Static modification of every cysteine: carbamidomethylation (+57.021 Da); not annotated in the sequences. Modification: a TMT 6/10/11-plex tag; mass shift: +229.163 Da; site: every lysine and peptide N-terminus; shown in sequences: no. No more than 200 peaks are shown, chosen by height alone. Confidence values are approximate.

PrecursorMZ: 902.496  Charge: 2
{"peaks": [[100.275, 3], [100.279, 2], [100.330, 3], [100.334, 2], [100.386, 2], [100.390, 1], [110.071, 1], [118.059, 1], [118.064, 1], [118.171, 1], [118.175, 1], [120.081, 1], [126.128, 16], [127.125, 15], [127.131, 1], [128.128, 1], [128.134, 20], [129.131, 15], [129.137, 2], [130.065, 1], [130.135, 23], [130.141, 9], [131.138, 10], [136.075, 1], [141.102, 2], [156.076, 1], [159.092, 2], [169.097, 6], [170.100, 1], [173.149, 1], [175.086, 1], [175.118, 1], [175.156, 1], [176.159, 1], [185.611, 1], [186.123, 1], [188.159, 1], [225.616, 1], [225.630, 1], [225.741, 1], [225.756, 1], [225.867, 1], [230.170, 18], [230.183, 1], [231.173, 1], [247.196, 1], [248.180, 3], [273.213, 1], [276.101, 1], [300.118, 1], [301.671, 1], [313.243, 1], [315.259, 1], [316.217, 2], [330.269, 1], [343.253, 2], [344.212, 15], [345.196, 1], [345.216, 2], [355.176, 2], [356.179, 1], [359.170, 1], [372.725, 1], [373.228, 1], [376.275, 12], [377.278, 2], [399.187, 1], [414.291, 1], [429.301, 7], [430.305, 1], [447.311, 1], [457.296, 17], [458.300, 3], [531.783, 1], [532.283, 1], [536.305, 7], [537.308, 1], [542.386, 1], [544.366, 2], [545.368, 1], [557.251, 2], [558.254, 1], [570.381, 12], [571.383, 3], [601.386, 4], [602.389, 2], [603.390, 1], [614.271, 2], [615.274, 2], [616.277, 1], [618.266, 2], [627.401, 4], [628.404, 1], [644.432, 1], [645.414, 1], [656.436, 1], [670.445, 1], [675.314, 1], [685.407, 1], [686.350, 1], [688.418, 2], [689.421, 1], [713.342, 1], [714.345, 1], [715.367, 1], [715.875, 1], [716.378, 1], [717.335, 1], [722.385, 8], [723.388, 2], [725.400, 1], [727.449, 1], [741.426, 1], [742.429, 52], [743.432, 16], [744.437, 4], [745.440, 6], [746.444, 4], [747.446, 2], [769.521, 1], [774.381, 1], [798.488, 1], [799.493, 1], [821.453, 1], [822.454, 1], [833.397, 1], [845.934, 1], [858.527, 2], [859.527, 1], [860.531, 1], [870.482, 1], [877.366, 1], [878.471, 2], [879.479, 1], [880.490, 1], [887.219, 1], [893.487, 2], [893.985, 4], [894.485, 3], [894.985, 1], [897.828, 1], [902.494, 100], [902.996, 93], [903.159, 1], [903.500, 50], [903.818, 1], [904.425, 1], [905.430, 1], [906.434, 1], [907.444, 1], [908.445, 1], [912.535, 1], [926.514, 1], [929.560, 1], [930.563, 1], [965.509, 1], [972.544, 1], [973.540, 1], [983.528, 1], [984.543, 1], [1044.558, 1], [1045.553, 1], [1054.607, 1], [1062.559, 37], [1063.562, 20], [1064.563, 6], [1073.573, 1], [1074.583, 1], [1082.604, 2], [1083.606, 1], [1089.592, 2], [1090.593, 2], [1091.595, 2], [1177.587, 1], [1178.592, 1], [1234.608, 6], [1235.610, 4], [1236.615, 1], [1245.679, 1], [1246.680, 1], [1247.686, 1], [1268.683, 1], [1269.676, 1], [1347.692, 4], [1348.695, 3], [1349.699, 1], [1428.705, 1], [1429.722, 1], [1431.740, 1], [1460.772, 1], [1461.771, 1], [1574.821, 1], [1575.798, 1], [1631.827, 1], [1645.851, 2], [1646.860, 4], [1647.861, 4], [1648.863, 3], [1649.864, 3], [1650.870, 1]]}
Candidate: NILGDPSGVWCK
Estimated confidence: 0.99
Mods: only the fixed ones | Intensity explained: 81% | Cleavages seen: 11 of 11 | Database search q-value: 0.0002 | Precursor neutral mass: 1802.977 Da | Order taken from the database: none
Fragment assignments:
376.275,y1
536.305,y2
722.385,y3
821.453,y4
878.471,y5
965.509,y6
1062.559,y7
531.783,y7^2+
1177.587,y8
1234.608,y9
1347.692,y10
1460.772,y11
344.212,b1
457.296,b2
570.381,b3
627.401,b4
742.429,b5
926.514,b7
983.528,b8
1082.604,b9
1268.683,b10
1428.705,b11
1044.558,y7-H2O
725.400,b5-NH3
316.217,a1
429.301,a2
542.386,a3
1054.607,a9
893.487,p-H2O^2+
893.985,p-NH3^2+
902.494,p^2+
300.118,DPS internal
159.092,immonium W
230.170,whole tag
126.128,reporter
127.125,reporter
127.131,reporter
128.128,reporter
128.134,reporter
129.131,reporter
129.137,reporter
130.135,reporter
130.141,reporter
131.138,reporter
231.173,whole tag M+1
345.216,b1 M+1
377.278,y1 M+1
430.305,a2 M+1
458.300,b2 M+1
532.283,y7^2+ M+1
537.308,y2 M+1
571.383,b3 M+1
628.404,b4 M+1
723.388,y3 M+1
743.432,b5 M+1
744.437,b5 M+2
822.454,y4 M+1
879.479,y5 M+1
880.490,y5 M+2
894.485,p-NH3^2+ M+1
894.985,p-NH3^2+ M+2
902.996,p^2+ M+1
903.500,p^2+ M+2
1045.553,y7-H2O M+1
1063.562,y7 M+1
1064.563,y7 M+2
1083.606,b9 M+1
1178.592,y8 M+1
1235.610,y9 M+1
1236.615,y9 M+2
1269.676,b10 M+1
1348.695,y10 M+1
1349.699,y10 M+2
1461.771,y11 M+1

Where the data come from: Origin (species): Oceanidesulfovibrio marinus. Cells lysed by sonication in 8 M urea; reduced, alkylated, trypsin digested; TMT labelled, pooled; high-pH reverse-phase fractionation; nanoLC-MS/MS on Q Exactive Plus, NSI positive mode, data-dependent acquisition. Recorded for this sample: run type: fraction series; strain: CS1; material: cells. The sample was digested using trypsin. Peptides were fragmented with HCD and the spectra were recorded on Q Exactive Plus.